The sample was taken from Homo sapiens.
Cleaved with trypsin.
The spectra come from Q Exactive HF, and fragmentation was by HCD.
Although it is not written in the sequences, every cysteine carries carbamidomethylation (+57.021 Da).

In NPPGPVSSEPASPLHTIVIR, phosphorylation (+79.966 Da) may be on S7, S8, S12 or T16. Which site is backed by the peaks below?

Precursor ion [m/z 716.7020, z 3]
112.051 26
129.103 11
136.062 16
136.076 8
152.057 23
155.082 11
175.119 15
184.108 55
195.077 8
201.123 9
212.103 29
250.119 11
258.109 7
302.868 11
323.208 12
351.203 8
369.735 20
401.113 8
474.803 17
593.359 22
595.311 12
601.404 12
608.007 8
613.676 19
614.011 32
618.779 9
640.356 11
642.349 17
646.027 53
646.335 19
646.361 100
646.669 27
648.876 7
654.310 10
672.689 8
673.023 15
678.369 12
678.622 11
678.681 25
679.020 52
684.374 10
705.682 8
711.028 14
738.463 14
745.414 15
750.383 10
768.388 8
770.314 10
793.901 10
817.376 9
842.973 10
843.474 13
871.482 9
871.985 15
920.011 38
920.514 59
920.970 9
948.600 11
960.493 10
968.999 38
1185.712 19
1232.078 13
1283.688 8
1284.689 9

S12 is the site: NPPGPVSSEPAS(ph)PLHTIVIR. Judged by y11(2+) at 642.349 and y11 at 1283.688, the fit is to S12 and not to S8. On the basis of y6(2+) at 369.735, y8(2+) at 474.803 and y6 at 738.463, the site that fits is S12, not T16. Compatible with y11(2+) at 642.349, y13(2+) at 750.383 and y11 at 1283.688: S12. Not compatible: S7.

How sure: 0.99
Interpreted peaks: 175.119 -> y1 | 601.404 -> y5 | 738.463 -> y6 | 369.735 -> y6(2+) | 948.600 -> y8 | 474.803 -> y8(2+) | 1283.688 -> y11 | 642.349 -> y11(2+) | 750.383 -> y13(2+) | 793.901 -> y14(2+) | 968.999 -> y18(2+) | 646.335 -> y18(3+) | 212.103 -> b2 | 1185.712 -> y11-98 | 593.359 -> y11-98(2+) | 842.973 -> y16-98(2+) | 871.482 -> y17-98(2+) | 920.011 -> y18-98(2+) | 960.493 -> y18-17(2+) | 195.077 -> b2-17 | 184.108 -> a2 | 711.028 -> parent-17(3+) | 351.203 -> internal PGPV | 646.669 -> y18(3+) M+1 | 843.474 -> y16-98(2+) M+1 | 871.985 -> y17-98(2+) M+1 | 920.514 -> y18-98(2+) M+1 | 1284.689 -> y11 M+1